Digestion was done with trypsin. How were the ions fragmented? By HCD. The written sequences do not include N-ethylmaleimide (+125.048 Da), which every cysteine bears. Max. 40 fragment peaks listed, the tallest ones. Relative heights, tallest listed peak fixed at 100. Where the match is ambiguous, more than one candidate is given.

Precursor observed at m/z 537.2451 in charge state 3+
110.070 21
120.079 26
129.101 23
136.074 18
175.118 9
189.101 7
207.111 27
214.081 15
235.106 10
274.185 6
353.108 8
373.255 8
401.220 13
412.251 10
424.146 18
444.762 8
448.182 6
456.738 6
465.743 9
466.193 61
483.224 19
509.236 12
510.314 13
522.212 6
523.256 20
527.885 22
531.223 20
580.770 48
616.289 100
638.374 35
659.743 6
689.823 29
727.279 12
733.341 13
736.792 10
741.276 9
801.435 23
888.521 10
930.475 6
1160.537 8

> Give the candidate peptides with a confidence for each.
GSSFADDEYGAHVVR (confidence 99%)

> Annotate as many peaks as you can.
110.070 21 immonium H
120.079 26 immonium F
129.101 23 unassigned
136.074 18 immonium Y
175.118 9 y1
189.101 7 unassigned
207.111 27 int(SF-28)
214.081 15 b3-18
235.106 10 int(SF)
274.185 6 y2
353.108 8 unassigned
373.255 8 y3
401.220 13 y7^2
412.251 10 unassigned
424.146 18 unassigned
444.762 8 unassigned
448.182 6 unassigned
456.738 6 y8-18^2
465.743 9 y8^2
466.193 61 unassigned
483.224 19 unassigned
509.236 12 unassigned
510.314 13 y4
522.212 6 unassigned
523.256 20 y9^2
527.885 22 unassigned
531.223 20 unassigned
580.770 48 y10^2
616.289 100 y11^2
638.374 35 y6
659.743 6 unassigned
689.823 29 y12^2
727.279 12 unassigned
733.341 13 y13^2
736.792 10 unassigned
741.276 9 unassigned
801.435 23 y7
888.521 10 unassigned
930.475 6 y8
1160.537 8 y10

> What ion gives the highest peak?
mz=616.289; ion=y11^2; description=the last 11 residues (ADDEYGAHVVR), charge 2+

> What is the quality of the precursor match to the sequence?
The mass error is -2.1 ppm, as the calculated m/z is 537.2462.

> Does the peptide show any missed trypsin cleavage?
Zero.

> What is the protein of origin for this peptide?
MFS transporter (FGENESH: predicted gene_5.511, A0A0K3CEZ7, Rhodotorula toruloides), residues 68 to 82 (other genes whose proteins hold it: 1).